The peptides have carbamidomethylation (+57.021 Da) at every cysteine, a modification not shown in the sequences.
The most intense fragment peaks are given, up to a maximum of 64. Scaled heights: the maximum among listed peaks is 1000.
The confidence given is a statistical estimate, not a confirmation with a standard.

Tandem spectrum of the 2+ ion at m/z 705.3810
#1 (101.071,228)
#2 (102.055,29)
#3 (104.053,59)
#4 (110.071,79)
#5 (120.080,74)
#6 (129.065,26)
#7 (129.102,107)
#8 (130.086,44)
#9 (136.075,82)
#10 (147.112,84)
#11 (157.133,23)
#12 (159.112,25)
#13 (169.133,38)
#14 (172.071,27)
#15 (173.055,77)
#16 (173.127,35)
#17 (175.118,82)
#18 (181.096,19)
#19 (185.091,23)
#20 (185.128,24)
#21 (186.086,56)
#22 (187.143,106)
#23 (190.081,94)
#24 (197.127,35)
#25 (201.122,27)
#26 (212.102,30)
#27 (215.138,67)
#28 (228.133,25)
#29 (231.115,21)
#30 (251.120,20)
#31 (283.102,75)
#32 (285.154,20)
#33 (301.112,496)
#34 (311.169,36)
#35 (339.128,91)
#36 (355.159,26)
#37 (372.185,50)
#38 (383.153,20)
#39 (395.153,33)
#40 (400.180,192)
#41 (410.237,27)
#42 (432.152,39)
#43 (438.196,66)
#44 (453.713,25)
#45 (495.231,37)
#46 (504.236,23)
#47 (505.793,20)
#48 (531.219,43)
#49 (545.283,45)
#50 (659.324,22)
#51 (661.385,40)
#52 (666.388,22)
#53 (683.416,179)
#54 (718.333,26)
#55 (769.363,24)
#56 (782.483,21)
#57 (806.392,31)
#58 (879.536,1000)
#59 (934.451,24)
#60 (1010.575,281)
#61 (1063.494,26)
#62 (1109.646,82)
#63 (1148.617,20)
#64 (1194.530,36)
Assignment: DGQVMPVPNVVVR
ID confidence: confident, 99%
PTMs: none
Elemental formula: C61H104N18O18S
Theoretical neutral mass: 1408.7497 Da
Mass error: -1.6 ppm
Matched intensity: 66%
Cleavages seen: 7 of 12
Protein: Regulator of chromosome condensation 2 (RCC2, A0A671VEK8)
Species: Sparus aurata
Order not shown by the fragments: D1-G2, P8-V12
Fragment ions:
#1 (101.071,228) (immonium Q)
#2 (102.055,29) (?)
#3 (104.053,59) (immonium M)
#4 (110.071,79) (?)
#5 (120.080,74) (?)
#6 (129.065,26) (?)
#7 (129.102,107) (?)
#8 (130.086,44) (?)
#9 (136.075,82) (?)
#10 (147.112,84) (?)
#11 (157.133,23) (?)
#12 (159.112,25) (?)
#13 (169.133,38) (internal PV-CO)
#14 (172.071,27) (?)
#15 (173.055,77) (b2)
#16 (173.127,35) (?)
#17 (175.118,82) (y1)
#18 (181.096,19) (?)
#19 (185.091,23) (?)
#20 (185.128,24) (?)
#21 (186.086,56) (internal GQ)
#22 (187.143,106) (?)
#23 (190.081,94) (?)
#24 (197.127,35) (internal PV)
#25 (201.122,27) (?)
#26 (212.102,30) (internal PN)
#27 (215.138,67) (?)
#28 (228.133,25) (internal QV)
#29 (231.115,21) (internal VM)
#30 (251.120,20) (?)
#31 (283.102,75) (b3-H2O)
#32 (285.154,20) (internal GQV)
#33 (301.112,496) (b3)
#34 (311.169,36) (internal VPN)
#35 (339.128,91) (?)
#36 (355.159,26) (?)
#37 (372.185,50) (a4)
#38 (383.153,20) (b4-NH3)
#39 (395.153,33) (?)
#40 (400.180,192) (b4)
#41 (410.237,27) (internal VPNV)
#42 (432.152,39) (?)
#43 (438.196,66) (?)
#44 (453.713,25) (?)
#45 (495.231,37) (?)
#46 (504.236,23) (?)
#47 (505.793,20) (y9 2+)
#48 (531.219,43) (b5)
#49 (545.283,45) (?)
#50 (659.324,22) (?)
#51 (661.385,40) (?)
#52 (666.388,22) (y6-NH3)
#53 (683.416,179) (y6)
#54 (718.333,26) (?)
#55 (769.363,24) (?)
#56 (782.483,21) (y7)
#57 (806.392,31) (?)
#58 (879.536,1000) (y8)
#59 (934.451,24) (?)
#60 (1010.575,281) (y9)
#61 (1063.494,26) (?)
#62 (1109.646,82) (y10)
#63 (1148.617,20) (?)
#64 (1194.530,36) (?)

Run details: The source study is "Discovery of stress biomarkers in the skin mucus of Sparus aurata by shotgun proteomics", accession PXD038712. Source species: Sparus aurata. Sample details: material: skin mucus; treatment: hypoxia. Protease for the digest: trypsin. Instrument = Q Exactive.